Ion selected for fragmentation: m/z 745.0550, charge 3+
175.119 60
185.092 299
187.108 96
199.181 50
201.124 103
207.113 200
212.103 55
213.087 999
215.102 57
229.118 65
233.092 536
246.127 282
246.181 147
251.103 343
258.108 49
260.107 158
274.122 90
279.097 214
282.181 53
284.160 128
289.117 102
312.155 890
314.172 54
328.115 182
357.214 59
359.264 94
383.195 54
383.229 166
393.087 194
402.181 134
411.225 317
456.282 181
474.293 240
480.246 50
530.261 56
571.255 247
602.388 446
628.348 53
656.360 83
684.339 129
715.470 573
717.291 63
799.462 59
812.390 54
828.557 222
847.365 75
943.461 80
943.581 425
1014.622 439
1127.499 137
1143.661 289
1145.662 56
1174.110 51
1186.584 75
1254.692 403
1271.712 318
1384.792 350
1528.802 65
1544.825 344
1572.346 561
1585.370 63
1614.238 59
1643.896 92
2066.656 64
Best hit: YDPDVVC(cam)LQEADIIKDIVK (confidence 99%)
Mods: carbamidomethylation on C7; Calculated monoisotopic mass: 2232.1348 Da; Error: +3.8 ppm; Explained intensity: 74%; Bond coverage: 14 of 18
Peaks accounted for:
int. DP 213.087
int. PDV 312.155
y6 715.470
y5 602.388
y9 1014.622
y8 943.581
y11-NH3 1254.692
y12 1384.792
y13 1544.825
a2 251.103
y11 1271.712
int. PDVV 411.225
int. DP-CO 185.092
y10 1143.661
int. C(cam)L-CO 246.127
int. PDVVC(cam) 571.255
y4 474.293
y7 828.557
b2 279.097
int. DPD 328.115
y4-H2O 456.282
int. VC(cam) 260.107
y2 246.181
int. C(cam)LQ 402.181
int. PDVVC(cam)L 684.339
int. DI-CO 201.124
int. DV-CO 187.108
y3 359.264
y14 1643.896
int. C(cam)L 274.122
int. DI 229.118
int. IKD 357.214
int. DV 215.102
int. DVV 314.172
int. QE 258.108

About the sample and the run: organism=Schistosoma mansoni. The sample: material: esophageal fragment; time: adult, 45 days after mouse infection. The enzyme used for digestion was trypsin.